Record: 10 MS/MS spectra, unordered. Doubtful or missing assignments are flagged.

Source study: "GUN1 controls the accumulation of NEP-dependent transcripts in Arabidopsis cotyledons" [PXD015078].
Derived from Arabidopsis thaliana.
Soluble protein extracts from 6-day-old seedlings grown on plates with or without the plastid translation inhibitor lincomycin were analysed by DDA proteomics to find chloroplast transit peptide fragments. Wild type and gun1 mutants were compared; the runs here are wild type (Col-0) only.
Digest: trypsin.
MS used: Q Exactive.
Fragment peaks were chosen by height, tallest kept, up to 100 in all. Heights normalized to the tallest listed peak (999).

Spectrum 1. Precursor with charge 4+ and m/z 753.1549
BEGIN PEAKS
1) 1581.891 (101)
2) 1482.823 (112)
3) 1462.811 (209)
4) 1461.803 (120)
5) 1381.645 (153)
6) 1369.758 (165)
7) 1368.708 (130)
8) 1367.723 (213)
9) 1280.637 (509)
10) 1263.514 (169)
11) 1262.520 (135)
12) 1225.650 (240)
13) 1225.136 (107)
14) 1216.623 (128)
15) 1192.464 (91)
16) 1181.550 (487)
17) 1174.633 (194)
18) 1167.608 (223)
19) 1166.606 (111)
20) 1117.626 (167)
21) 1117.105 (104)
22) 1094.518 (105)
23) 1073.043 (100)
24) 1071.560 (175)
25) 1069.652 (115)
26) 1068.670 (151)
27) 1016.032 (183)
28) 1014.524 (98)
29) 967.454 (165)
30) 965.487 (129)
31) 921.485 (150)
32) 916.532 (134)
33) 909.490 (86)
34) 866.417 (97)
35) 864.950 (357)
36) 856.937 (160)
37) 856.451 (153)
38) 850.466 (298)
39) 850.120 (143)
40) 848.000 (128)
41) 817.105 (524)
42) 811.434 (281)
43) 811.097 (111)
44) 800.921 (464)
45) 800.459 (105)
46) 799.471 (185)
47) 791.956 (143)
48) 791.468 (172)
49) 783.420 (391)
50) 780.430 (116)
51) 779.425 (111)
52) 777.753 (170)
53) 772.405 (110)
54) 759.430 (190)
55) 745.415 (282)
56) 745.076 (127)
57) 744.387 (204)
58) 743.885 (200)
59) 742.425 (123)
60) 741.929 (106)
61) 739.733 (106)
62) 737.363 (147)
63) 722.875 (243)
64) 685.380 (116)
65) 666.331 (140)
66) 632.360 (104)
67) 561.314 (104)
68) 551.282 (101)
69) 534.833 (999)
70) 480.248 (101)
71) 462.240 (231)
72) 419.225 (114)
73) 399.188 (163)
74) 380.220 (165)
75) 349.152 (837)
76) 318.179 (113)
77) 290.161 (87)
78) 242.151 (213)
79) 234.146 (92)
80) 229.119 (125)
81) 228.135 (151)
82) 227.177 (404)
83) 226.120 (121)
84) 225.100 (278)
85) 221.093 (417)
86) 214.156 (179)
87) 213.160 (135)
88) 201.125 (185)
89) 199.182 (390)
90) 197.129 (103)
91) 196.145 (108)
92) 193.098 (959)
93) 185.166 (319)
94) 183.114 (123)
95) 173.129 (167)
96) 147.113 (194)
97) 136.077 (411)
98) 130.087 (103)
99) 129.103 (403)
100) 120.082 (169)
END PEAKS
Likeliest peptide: GYQIVTN[Deamidated]GTENHLVLWDLRPLGLTGNK [very likely]
Theoretical neutral mass: 3008.5720 Da
Matched intensity: 41%
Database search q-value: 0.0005
Residues whose order the peaks leave open: G1-Y2, G8-N11, W16-D17, L18-R19, P20-L23, G25-N26
What each peak is:
147.11,y1
318.18,y3
419.23,y4
799.47,y8
1068.67,y10
534.83,y10²⁺
1369.76,y12
685.38,y12²⁺
1482.82,y13
741.93,y13²⁺
1581.89,y14
791.47,y14²⁺
848.00,y15²⁺
916.53,y16²⁺
1117.11,y20²⁺
745.08,y20³⁺
1174.63,y21²⁺
783.42,y21³⁺
1225.14,y22²⁺
817.11,y22³⁺
850.12,y23³⁺
221.09,b2
349.15,b3
462.24,b4
561.31,b5
129.10,y1-H2O
130.09,y1-NH3
1216.62,y22-NH3²⁺
193.10,a2
136.08,immonium Y
742.43,y13²⁺ isotope
745.42,y20³⁺ isotope

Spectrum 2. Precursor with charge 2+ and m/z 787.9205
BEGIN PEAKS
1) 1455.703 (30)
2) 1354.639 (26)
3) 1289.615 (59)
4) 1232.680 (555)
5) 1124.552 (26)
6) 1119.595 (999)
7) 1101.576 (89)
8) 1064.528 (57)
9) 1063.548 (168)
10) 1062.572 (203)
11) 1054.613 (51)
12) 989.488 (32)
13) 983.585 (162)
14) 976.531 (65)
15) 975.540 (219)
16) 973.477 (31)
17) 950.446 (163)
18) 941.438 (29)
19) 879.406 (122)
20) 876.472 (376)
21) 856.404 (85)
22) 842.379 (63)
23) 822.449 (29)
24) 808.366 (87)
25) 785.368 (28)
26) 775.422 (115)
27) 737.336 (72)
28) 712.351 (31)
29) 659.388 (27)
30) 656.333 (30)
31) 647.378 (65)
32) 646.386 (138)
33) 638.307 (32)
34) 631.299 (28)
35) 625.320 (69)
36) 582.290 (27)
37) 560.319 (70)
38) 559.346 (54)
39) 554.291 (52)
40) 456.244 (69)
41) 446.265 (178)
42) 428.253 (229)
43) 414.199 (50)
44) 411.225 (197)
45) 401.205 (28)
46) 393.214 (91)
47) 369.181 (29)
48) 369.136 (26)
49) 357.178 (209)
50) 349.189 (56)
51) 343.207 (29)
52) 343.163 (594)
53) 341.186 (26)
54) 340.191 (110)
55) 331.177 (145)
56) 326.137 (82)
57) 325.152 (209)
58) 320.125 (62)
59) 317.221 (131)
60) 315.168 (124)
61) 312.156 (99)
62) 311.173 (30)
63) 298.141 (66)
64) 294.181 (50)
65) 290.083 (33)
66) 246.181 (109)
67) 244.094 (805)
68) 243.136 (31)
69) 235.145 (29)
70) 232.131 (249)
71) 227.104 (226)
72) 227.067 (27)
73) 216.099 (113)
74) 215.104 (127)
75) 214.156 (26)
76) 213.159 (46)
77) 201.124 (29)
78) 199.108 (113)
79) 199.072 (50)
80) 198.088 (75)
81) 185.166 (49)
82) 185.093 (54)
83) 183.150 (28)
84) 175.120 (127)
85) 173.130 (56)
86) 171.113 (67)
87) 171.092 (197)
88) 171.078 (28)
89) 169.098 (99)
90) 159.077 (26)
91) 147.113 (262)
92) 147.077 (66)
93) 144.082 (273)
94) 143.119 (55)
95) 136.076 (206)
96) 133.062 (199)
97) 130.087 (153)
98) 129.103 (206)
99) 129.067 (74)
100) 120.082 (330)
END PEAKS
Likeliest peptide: VN[Deamidated]QIGSVTESIEAVK [near certain]
Theoretical neutral mass: 1573.8199 Da
Matched intensity: 55%
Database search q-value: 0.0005
Residues whose order the peaks leave open: V1-N2
What each peak is:
147.11,y1
246.18,y2
317.22,y3
446.27,y4
559.35,y5
646.39,y6
775.42,y7
876.47,y8
975.54,y9
1062.57,y10
1119.60,y11
1232.68,y12
215.10,b2
343.16,b3
456.24,b4
129.10,y1-H2O
130.09,y1-NH3
428.25,y4-H2O
1101.58,y11-H2O
325.15,b3-H2O
326.14,b3-NH3
582.29,b6-H2O
315.17,a3
143.12,internal IG-CO
171.11,internal IG
173.13,internal VT-CO
201.12,internal VT
216.10,internal N[Deamidated]Q-CO
243.14,internal IE
244.09,internal N[Deamidated]Q
357.18,internal N[Deamidated]QI
401.21,internal SIEA
414.20,internal N[Deamidated]QIG

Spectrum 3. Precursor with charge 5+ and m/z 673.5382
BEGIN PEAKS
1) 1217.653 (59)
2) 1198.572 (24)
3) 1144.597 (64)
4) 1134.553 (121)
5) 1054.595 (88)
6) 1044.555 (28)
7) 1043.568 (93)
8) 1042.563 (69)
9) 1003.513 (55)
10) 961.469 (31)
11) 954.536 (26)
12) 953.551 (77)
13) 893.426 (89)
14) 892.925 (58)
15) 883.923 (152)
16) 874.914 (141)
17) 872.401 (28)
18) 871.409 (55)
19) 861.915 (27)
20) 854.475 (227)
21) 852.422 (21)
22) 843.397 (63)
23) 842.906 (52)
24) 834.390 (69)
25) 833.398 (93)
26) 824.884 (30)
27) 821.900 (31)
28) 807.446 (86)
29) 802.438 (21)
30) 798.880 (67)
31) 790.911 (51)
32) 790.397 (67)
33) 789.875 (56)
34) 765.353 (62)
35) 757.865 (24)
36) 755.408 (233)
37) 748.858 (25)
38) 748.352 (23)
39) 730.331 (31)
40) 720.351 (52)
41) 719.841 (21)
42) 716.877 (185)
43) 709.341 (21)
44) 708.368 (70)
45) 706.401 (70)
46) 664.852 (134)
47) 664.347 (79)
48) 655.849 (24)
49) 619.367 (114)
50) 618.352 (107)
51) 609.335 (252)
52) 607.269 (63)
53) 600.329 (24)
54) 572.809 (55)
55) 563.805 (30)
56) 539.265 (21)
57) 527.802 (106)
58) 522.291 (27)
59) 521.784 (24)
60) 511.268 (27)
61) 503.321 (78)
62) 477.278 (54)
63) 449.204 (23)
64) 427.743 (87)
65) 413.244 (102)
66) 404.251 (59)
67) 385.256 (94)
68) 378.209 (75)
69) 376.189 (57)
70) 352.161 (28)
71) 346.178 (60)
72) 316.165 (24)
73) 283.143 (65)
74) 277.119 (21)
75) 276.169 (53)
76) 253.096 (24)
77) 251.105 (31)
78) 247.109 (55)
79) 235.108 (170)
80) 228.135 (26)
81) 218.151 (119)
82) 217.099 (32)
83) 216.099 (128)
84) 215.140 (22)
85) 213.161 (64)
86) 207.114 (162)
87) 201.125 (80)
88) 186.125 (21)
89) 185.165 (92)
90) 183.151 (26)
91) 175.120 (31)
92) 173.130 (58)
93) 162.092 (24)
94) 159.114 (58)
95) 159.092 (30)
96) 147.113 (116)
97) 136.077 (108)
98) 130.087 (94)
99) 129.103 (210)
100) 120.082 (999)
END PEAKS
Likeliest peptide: FSVN[Deamidated]GKPIYHFM[Oxidation]GTSTFSQYTVVHDVSVAK [very likely]
Theoretical neutral mass: 3362.6282 Da
Matched intensity: 66%
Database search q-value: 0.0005
Residues whose order the peaks leave open: F1-S2, V3-N4, G5-H10, F11-M12, S15-T16, S18-Q19
What each peak is:
147.11,y1
218.15,y2
159.11,y3²⁺
404.25,y4
503.32,y5
618.35,y6
755.41,y7
378.21,y7²⁺
854.48,y8
427.74,y8²⁺
953.55,y9
477.28,y9²⁺
1054.60,y10
527.80,y10²⁺
1217.65,y11
609.34,y11²⁺
716.88,y13²⁺
790.40,y14²⁺
235.11,b2
449.20,b4
1144.60,b10
719.84,b12²⁺
748.35,b13²⁺
798.88,b14²⁺
892.93,b16²⁺
129.10,y1-H2O
130.09,y1-NH3
201.13,y2-NH3
600.33,y6-H2O
664.35,y12-H2O²⁺
664.85,y12-NH3²⁺
708.37,y13-NH3²⁺
217.10,b2-H2O
316.17,b3-H2O
789.88,b14-H2O²⁺
833.40,b15-H2O²⁺
883.92,b16-H2O²⁺
207.11,a2
186.13,internal GK
216.10,internal SQ
253.10,internal HD
352.16,internal VHD
511.27,internal PIYH
120.08,immonium F
136.08,immonium Y
748.86,b13²⁺ isotope
893.43,b16²⁺ isotope

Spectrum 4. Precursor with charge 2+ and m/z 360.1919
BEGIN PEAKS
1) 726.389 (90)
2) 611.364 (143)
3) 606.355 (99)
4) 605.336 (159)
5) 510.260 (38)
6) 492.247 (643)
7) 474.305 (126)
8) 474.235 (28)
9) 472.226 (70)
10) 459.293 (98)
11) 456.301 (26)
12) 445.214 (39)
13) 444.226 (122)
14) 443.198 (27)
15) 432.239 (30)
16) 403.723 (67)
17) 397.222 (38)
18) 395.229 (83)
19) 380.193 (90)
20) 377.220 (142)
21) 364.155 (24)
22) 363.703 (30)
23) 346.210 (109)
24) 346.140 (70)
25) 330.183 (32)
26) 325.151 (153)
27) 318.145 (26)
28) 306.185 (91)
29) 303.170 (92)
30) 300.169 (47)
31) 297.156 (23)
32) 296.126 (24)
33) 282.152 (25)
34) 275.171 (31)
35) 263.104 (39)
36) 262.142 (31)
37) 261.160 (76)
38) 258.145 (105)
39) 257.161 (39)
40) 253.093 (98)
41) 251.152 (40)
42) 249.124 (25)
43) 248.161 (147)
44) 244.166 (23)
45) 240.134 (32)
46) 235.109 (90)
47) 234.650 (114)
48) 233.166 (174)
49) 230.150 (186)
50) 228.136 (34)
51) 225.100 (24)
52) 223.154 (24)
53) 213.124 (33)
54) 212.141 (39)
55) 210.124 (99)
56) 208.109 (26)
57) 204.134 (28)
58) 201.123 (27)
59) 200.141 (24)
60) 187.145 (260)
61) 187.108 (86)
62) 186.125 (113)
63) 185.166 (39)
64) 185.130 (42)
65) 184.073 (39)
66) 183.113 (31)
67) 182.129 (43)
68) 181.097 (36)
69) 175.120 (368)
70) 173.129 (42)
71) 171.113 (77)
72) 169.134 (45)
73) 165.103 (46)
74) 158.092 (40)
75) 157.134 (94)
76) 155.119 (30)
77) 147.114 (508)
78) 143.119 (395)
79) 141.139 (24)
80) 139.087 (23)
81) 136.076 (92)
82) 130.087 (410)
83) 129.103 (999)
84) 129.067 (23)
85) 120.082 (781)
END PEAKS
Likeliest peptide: GGLD[Dehydrated]FTK [likely]; or GGLDFT[Dehydrated]K [long shot]
Too few site-determining ions to place the modification firmly.
Protein match: Ribulose bisphosphate carboxylase large chain (rbcL, O03042)
Position in protein: 195-201
Taxon: Arabidopsis thaliana
What each peak is (best match):
147.11,y1
248.16,y2
395.23,y3
492.25,y4
605.34,y5
303.17,y5²⁺
228.14,b3
325.15,b4
472.23,b5
129.10,y1-H2O
130.09,y1-NH3
230.15,y2-H2O
377.22,y3-H2O
474.24,y4-H2O
210.12,b3-H2O
200.14,a3
297.16,a4
444.23,a5
346.14,internal D[Dehydrated]FT
120.08,immonium F

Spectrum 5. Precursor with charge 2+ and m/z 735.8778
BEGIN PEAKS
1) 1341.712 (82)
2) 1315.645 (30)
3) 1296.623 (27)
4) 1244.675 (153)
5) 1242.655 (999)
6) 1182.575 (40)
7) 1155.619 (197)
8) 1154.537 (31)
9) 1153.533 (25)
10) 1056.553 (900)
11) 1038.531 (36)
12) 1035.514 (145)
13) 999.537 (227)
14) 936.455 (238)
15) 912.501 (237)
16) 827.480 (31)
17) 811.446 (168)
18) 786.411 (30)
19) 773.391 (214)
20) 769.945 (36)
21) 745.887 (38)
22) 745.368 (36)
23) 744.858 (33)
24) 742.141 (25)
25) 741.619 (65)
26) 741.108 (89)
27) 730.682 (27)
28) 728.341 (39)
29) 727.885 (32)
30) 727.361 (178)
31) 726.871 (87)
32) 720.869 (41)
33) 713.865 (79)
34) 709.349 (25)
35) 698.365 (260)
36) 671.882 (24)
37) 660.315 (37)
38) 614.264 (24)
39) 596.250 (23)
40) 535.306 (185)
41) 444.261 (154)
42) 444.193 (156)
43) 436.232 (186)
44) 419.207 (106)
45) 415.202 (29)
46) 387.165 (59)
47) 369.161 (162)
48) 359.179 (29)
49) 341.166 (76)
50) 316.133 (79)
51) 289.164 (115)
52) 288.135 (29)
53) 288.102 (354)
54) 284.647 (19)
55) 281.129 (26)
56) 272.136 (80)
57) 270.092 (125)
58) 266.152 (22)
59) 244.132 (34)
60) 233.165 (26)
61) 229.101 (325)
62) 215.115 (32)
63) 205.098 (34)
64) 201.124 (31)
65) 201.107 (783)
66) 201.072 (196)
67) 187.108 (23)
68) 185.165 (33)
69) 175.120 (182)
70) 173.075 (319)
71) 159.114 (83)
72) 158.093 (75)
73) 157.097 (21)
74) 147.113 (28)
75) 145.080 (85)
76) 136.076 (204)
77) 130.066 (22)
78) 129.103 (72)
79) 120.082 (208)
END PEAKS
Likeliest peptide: unknown

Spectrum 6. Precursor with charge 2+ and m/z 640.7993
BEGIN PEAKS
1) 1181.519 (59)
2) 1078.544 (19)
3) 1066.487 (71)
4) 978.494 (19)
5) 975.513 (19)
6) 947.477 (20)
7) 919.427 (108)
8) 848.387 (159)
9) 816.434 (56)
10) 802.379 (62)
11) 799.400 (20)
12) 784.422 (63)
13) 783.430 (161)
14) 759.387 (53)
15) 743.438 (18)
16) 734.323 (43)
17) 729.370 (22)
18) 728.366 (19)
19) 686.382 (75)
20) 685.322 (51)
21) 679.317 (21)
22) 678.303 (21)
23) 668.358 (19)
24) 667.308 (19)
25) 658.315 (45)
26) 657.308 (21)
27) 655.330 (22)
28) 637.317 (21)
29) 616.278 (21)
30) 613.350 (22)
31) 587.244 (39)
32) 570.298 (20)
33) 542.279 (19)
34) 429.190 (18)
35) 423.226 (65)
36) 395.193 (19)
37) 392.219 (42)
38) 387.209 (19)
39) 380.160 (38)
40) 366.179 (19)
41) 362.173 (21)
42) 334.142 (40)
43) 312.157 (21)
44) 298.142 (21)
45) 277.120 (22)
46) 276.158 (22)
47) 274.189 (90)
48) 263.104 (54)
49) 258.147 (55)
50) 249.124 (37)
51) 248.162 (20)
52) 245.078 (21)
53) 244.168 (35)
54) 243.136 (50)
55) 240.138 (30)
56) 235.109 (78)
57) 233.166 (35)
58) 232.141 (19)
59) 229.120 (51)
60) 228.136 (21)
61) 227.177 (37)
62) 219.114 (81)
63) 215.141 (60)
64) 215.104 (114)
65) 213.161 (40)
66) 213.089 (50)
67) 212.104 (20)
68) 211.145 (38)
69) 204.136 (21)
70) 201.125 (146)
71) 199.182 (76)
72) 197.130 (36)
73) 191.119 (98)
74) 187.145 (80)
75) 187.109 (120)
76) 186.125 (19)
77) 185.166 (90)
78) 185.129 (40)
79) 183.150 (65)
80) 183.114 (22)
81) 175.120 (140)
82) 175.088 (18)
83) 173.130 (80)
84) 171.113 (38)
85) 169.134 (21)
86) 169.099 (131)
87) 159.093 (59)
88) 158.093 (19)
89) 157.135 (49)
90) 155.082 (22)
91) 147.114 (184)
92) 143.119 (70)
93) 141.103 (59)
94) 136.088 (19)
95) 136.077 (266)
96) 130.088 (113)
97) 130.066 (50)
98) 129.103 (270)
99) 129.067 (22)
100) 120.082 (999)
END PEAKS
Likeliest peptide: VDFAYS[Formyl]FFEK [very likely]
Theoretical neutral mass: 1279.5761 Da
Matched intensity: 44%
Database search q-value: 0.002
Residues whose order the peaks leave open: none
What each peak is:
147.11,y1
276.16,y2
423.23,y3
570.30,y4
685.32,y5
848.39,y6
919.43,y7
1066.49,y8
1181.52,y9
215.10,b2
362.17,b3
129.10,y1-H2O
130.09,y1-NH3
258.15,y2-H2O
667.31,y5-H2O
187.11,a2
334.14,internal DFA
120.08,immonium F
136.08,immonium Y

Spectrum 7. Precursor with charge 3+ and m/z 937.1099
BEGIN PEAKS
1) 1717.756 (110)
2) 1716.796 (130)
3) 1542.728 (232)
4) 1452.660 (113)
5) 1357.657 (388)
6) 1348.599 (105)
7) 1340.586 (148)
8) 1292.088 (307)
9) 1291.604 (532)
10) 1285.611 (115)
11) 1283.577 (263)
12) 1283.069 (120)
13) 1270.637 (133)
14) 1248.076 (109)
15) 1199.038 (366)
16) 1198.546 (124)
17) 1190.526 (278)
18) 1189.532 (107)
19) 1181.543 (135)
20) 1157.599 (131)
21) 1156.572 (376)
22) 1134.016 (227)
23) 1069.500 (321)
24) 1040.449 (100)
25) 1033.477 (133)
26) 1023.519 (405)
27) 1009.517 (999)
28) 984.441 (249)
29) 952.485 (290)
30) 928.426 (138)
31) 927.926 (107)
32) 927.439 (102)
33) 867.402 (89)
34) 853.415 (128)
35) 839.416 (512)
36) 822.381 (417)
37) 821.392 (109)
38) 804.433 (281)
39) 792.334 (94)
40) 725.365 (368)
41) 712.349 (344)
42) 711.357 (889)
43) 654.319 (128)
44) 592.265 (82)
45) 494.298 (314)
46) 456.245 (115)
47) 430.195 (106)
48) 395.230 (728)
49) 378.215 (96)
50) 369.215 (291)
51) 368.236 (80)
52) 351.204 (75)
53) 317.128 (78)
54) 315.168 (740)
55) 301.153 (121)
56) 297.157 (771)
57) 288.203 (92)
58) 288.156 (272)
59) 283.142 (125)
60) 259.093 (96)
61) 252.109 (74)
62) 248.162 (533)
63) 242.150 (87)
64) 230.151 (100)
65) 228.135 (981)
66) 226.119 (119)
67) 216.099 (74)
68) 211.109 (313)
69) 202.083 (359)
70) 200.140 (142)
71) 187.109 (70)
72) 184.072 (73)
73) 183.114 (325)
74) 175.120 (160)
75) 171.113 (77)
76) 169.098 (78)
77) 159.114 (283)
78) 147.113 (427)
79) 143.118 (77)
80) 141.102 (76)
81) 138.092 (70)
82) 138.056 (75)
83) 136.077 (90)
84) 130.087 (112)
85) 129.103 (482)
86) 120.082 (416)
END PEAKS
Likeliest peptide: INSVEEGINHC[Propionamide]NASNFGLQGC[Carbamidomethyl]VFTK [very likely]
Theoretical neutral mass: 2808.2959 Da
Matched intensity: 73%
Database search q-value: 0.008
Residues whose order the peaks leave open: G7-I8, N12-A13
What each peak is:
147.11,y1
248.16,y2
395.23,y3
494.30,y4
654.32,y5
711.36,y6
839.42,y7
952.49,y8
1009.52,y9
1156.57,y10
1270.64,y11
1357.66,y12
1542.73,y14
1716.80,y15
927.44,y16²⁺
984.44,y17²⁺
1069.50,y19²⁺
1134.02,y20²⁺
1198.55,y21²⁺
1248.08,y22²⁺
1291.60,y23²⁺
1348.60,y24²⁺
228.14,b2
315.17,b3
1452.66,b13
129.10,y1-H2O
130.09,y1-NH3
230.15,y2-H2O
821.39,y7-H2O
822.38,y7-NH3
1189.53,y21-H2O²⁺
1283.07,y23-NH3²⁺
211.11,b2-NH3
297.16,b3-H2O
1199.04,b22-H2O²⁺
200.14,a2
143.12,internal GI-CO
159.11,internal SV-CO
169.10,internal SV-H2O
171.11,internal GI
184.07,internal NS-H2O
187.11,internal SV
202.08,internal NS
242.15,internal LQ
252.11,internal NH
259.09,internal EE
283.14,internal NSV-H2O
301.15,internal NSV
317.13,internal GC[Carbamidomethyl]V
430.20,internal NSVE
120.08,immonium F
1283.58,y23-NH3²⁺ isotope

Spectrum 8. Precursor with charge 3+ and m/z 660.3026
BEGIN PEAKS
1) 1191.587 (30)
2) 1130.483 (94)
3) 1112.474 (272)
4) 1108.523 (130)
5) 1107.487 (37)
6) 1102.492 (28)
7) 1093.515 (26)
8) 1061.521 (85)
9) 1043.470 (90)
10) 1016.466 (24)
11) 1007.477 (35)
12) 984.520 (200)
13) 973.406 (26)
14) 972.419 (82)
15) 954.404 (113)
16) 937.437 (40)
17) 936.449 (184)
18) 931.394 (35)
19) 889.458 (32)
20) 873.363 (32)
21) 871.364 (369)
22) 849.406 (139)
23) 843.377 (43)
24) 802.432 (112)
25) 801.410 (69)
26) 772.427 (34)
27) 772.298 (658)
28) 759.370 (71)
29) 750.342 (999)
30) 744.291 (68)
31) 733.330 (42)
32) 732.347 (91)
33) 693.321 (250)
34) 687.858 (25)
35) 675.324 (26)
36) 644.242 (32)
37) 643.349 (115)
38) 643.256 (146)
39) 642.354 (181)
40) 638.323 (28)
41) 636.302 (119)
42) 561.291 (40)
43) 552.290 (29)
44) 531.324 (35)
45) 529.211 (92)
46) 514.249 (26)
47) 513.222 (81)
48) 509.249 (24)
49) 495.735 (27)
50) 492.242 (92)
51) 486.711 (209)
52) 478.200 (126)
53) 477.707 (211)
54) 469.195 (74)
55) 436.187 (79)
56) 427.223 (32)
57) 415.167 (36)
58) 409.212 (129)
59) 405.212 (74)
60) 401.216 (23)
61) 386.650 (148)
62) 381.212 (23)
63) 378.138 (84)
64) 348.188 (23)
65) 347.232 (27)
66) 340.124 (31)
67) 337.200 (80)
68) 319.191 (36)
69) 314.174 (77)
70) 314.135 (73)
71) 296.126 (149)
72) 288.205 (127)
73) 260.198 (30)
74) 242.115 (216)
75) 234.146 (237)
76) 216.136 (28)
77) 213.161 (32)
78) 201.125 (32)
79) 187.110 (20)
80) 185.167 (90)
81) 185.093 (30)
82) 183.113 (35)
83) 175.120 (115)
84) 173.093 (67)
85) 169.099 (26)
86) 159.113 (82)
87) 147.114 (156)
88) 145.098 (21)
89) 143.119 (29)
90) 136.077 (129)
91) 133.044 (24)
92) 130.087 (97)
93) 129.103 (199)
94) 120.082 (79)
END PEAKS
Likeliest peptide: M[Oxidation]VGE[Dehydrated]NNEVTASVGGGSSGNSK [likely]; or M[Oxidation]VGENNE[Dehydrated]VTASVGGGSSGNSK [long shot]
Too few site-determining ions to place the modification firmly.
What each peak is (best match):
147.11,y1
234.15,y2
348.19,y3
405.21,y4
492.24,y5
636.30,y7
693.32,y8
750.34,y9
849.41,y10
936.45,y11
1007.48,y12
1108.52,y13
415.17,b4
529.21,b5
643.26,b6
772.30,b7
871.36,b8
972.42,b9
1043.47,b10
1130.48,b11
129.10,y1-H2O
130.09,y1-NH3
216.14,y2-H2O
495.74,y12-NH3²⁺
183.11,b2-CH4SO
954.40,b9-H2O
1112.47,b11-H2O
843.38,a8
1102.49,a11
145.10,internal TA-CO
159.11,internal SV-CO
169.10,internal SV-H2O
173.09,internal TA
187.11,internal SV
201.13,internal VT

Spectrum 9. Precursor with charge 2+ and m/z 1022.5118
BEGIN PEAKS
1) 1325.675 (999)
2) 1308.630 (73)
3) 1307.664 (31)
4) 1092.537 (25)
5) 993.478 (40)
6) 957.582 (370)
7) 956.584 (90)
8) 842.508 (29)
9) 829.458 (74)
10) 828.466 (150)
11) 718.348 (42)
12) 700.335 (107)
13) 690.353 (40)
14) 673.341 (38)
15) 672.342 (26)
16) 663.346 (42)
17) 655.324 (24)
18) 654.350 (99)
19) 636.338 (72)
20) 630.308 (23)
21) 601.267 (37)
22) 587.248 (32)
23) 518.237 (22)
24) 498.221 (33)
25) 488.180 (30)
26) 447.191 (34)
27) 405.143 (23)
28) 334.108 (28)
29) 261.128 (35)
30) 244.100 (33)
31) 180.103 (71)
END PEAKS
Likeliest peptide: LM[Oxidation]GEATVPPSSEPQNGVVSK selected as M+1 [very likely]
Theoretical neutral mass: 2041.9990 Da
Matched intensity: 65%
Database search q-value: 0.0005
Residues whose order the peaks leave open: L1-M2, G3-E4, T6-V7, P8-E12, P13-K20
What each peak is:
828.47,y8
1325.68,y13
663.35,y13²⁺
261.13,b2
447.19,b4
518.24,b5
718.35,b7
1307.66,y13-H2O
1308.63,y13-NH3
601.27,b6-H2O
654.35,b7-CH4SO
700.34,b7-H2O
690.35,a7
334.11,internal M[Oxidation]GE
405.14,internal M[Oxidation]GEA
498.22,internal PPSSE

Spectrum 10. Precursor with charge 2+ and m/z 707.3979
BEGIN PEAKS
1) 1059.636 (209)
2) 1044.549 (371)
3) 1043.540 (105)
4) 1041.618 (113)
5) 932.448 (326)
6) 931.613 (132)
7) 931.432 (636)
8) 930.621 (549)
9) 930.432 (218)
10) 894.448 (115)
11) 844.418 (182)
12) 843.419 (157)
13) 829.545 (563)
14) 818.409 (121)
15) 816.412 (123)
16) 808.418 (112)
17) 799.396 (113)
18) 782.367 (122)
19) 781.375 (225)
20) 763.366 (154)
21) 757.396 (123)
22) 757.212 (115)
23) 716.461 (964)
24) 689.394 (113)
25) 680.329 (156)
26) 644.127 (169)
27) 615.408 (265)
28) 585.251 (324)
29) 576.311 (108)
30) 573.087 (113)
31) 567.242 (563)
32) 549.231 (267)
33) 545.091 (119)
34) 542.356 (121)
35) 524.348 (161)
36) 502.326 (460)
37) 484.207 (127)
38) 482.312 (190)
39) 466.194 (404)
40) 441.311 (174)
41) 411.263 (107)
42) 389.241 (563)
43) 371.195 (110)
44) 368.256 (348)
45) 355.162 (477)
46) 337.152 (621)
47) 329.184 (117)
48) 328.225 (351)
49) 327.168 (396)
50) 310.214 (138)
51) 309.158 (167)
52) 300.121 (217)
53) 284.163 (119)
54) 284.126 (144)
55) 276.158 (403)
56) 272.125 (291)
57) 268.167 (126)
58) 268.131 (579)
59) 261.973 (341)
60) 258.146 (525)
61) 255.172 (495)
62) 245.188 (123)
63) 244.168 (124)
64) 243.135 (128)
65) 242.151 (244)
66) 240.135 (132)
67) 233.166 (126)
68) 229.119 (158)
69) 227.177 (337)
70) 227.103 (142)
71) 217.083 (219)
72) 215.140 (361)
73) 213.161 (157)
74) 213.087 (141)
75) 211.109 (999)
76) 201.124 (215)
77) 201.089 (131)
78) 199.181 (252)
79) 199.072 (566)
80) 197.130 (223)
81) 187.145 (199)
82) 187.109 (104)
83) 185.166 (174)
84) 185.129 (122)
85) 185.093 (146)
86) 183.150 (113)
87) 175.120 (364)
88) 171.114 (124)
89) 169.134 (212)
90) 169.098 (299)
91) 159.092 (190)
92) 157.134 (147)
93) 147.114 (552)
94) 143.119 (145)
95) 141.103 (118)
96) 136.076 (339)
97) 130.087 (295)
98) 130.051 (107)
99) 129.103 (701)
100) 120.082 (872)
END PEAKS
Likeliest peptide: LN[Ammonia-loss]GSETLTLLIEK [likely]
What each peak is:
147.11,y1
276.16,y2
389.24,y3
502.33,y4
615.41,y5
716.46,y6
829.55,y7
1059.64,y9
211.11,b2
268.13,b3
355.16,b4
484.21,b5
585.25,b6
799.40,b8
129.10,y1-H2O
130.09,y1-NH3
258.15,y2-H2O
1041.62,y9-H2O
337.15,b4-H2O
466.19,b5-H2O
567.24,b6-H2O
680.33,b7-H2O
781.38,b8-H2O
782.37,b8-NH3
240.14,a3
327.17,a4
310.21,internal LTL-H2O
328.23,internal LTL
441.31,internal LTLL